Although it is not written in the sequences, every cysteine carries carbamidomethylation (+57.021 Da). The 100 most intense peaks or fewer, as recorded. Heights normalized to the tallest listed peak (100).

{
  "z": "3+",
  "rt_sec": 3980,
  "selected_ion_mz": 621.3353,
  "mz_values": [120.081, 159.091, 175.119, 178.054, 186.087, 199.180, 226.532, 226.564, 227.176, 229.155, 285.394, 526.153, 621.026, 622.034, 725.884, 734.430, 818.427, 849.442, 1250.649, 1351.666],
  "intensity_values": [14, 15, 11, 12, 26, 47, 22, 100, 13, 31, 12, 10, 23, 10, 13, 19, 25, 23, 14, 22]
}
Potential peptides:
1. IIGQVTTNWDFNVAKR [90%]
Modified residues: none
Elemental formula: C84H132N24O24
Mass error: -0.3 ppm
Bonds covered: 7 of 15
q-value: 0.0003
Residues the ladder does not order: G3-Q4, T7-W9, F11-K15
Annotated peaks:
120.08: imm(F)
159.09: imm(W)
175.12: y1
186.09: int GQ
199.18: a2
227.18: b2
725.88: y12++
734.43: y6
818.43: y14++
849.44: y7
1250.65: y10
1351.67: y11

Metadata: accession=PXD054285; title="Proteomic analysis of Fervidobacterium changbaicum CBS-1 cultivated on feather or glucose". The sample under study is from Fervidobacterium changbaicum. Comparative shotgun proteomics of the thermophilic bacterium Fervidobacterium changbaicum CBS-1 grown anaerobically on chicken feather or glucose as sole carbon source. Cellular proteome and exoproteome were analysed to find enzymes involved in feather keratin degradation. Conditions of this sample: strain: CBS-1; genome: CP026721. Enzymatic digestion was performed using trypsin. Spectrometer: Orbitrap Exploris 480.